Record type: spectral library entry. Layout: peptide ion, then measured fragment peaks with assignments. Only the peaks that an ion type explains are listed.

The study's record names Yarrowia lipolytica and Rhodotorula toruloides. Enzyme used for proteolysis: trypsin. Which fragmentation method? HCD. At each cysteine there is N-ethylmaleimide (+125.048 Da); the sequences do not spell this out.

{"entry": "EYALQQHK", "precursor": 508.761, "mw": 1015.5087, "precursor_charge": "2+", "ions": [[110.070, 20, "immonium H"], [129.102, 18, "y1-H2O"], [130.085, 11, "y1-NH3"], [136.075, 44, "immonium Y"], [147.112, 24, "y1"], [265.117, 43, "a2"], [284.170, 10, "y2"], [293.113, 14, "b2"], [362.708, 20, "y6^2"], [499.756, 100, "parent-H2O^2"], [523.263, 16, "y4-NH3"], [540.288, 32, "y4"], [653.372, 27, "y5"], [724.410, 57, "y6"]]}
Conf.: almost certain, 99%

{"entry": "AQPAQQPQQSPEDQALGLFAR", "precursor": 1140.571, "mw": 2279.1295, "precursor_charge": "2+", "ions": [[169.097, 3, "internal-PA"], [175.118, 3, "y1"], [200.102, 6, "b2"], [257.124, 4, "internal-QQ"], [297.154, 14, "b3"], [425.214, 26, "internal-QPAQ"], [563.331, 7, "y5"], [624.309, 17, "b6"], [828.921, 8, "y15^2"], [875.500, 9, "y8"], [883.954, 4, "y16-H2O^2"], [892.953, 5, "y16^2"], [1032.500, 8, "y19-NH3^2"], [1041.023, 100, "y19^2"], [1132.043, 4, "parent-NH3^2"], [1216.633, 27, "y11"], [1303.663, 18, "y12"], [1431.707, 6, "y13"], [1656.828, 62, "y15"], [1784.903, 5, "y16"]]}
Conf.: almost certain, 98%